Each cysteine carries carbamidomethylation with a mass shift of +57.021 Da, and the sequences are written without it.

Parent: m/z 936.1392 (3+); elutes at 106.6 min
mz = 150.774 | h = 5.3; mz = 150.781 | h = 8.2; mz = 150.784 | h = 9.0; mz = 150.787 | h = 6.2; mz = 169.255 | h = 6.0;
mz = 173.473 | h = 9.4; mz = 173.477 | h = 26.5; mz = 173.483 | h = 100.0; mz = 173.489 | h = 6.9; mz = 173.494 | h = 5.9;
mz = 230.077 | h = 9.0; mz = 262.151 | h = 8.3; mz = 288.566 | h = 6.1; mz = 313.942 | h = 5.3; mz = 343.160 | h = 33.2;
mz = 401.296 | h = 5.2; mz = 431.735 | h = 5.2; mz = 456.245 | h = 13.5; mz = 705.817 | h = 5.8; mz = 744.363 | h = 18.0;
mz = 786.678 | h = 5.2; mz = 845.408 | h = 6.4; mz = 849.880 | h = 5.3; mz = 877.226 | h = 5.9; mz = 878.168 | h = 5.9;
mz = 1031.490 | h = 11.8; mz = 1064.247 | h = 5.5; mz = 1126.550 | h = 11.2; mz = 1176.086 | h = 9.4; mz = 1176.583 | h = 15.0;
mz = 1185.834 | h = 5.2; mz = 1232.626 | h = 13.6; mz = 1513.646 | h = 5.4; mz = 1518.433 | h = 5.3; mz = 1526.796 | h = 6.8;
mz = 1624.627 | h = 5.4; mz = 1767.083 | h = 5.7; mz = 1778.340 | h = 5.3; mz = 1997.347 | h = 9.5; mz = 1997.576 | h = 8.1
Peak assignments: 262.151 is y2, 744.363 is y7, 845.408 is y8, 1031.490 is y9, 1526.796 is y14, 1126.550 is y21 2+, 1176.086 is y22 2+, 1232.626 is y23 2+, 230.077 is b2, 343.160 is b3, 456.245 is b4, 1176.583 is y22 2+ M+1
Peptide call: NDLLVDTDSVAHPATLIWTPQAADSR
Assignment confidence: 0.90
Mods: none
Elemental formula: C122H192N34O42
Precursor mass error: +0.9 ppm
Backbone bonds with an ion: 9 of 25
Protein match: Folate gamma-glutamyl hydrolase (CHLRE_07g315050v5, A0A2K3DIM0)
Location: 139-164
Measured neutral mass: 2805.396 Da
Residues the ladder does not order: N1-D2, D6-H12, P13-I17, P20-D24, S25-R26

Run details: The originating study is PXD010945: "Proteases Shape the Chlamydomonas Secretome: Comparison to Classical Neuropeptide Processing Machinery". Sample source (organism): Chlamydomonas reinhardtii. Sample details: material: soluble secretome of mating gametes; extract: SDS-PAGE gel slice, tryptic digest. Proteolysis was carried out with trypsin. Tandem mass spectra were obtained on Orbitrap Fusion by means of HCD fragmentation.